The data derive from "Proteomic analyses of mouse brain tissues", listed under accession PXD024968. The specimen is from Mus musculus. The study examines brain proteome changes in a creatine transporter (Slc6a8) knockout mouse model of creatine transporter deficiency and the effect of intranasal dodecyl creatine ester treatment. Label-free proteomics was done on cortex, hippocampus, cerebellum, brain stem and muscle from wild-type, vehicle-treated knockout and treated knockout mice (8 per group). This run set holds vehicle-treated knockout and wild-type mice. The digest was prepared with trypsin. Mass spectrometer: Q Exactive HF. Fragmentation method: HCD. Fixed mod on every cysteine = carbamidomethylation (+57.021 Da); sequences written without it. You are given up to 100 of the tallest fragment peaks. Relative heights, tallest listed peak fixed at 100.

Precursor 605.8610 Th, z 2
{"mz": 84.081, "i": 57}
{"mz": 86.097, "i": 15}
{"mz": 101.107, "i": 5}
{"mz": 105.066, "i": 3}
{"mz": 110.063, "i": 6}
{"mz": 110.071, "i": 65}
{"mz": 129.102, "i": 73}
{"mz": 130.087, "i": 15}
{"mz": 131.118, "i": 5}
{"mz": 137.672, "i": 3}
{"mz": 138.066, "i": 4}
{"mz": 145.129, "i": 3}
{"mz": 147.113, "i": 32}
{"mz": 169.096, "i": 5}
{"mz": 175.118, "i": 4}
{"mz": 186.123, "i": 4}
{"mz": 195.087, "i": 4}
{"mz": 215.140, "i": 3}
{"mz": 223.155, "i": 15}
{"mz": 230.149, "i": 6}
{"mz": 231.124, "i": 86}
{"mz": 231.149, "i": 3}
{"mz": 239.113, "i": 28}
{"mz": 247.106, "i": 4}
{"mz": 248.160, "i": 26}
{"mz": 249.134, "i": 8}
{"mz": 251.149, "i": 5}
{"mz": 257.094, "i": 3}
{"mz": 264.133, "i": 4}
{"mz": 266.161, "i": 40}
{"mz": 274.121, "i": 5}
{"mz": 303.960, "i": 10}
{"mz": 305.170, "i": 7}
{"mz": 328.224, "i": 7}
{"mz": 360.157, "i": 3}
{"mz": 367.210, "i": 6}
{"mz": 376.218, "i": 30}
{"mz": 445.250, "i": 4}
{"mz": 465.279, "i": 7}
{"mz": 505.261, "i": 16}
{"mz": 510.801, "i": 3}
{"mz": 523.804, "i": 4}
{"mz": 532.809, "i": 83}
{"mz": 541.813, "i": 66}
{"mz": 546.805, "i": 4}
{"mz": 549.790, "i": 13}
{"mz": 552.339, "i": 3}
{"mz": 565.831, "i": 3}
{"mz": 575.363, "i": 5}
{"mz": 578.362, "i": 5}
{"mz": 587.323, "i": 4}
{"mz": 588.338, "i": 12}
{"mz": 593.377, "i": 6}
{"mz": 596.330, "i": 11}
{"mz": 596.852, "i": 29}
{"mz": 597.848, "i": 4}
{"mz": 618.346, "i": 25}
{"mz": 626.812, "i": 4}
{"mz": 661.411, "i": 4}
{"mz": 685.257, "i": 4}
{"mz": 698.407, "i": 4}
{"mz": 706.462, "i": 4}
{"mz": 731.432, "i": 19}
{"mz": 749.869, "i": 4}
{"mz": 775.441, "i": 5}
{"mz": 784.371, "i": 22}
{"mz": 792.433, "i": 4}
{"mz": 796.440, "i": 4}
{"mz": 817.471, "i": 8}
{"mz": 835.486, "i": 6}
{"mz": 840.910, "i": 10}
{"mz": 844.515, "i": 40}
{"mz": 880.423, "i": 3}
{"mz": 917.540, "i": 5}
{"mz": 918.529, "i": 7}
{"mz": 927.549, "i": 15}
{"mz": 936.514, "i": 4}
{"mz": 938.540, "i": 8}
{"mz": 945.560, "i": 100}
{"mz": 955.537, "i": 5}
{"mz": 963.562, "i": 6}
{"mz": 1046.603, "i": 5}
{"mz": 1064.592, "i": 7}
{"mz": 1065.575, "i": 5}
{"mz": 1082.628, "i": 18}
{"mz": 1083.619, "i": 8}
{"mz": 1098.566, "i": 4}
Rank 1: KHTLIIEGATK - firm
Modified residues: none; Elemental formula: C54H95N15O16; Precursor mass error: -0.6 ppm; Protein match: Myosin-binding protein C, slow-type (Mybpc1, A0A571BEN1); Position in protein: 384-394; Organism: Mus musculus; Precursor neutral mass: 1209.707 Da; Order taken from the database: G8-A9
Assigned peaks:
147.113  y1
248.160  y2
376.218  y4
505.261  y5
618.346  y6
731.432  y7
844.515  y8
945.560  y9
1082.628  y10
541.813  y10^2
266.161  b2
367.210  b3
593.377  b5
706.462  b6
963.562  b9
532.809  b10^2
129.102  y1-H2O
130.087  y1-NH3
230.149  y2-H2O
927.549  y9-H2O
249.134  b2-NH3
575.363  b5-H2O
1046.603  b10-H2O
523.804  b10-H2O^2
101.107  a1
596.852  parent-H2O^2
215.140  int TL
239.113  int HT
328.224  int TLI
465.279  int HTLI
84.081  immonium K-NH3
86.097  immonium L/I
110.071  immonium H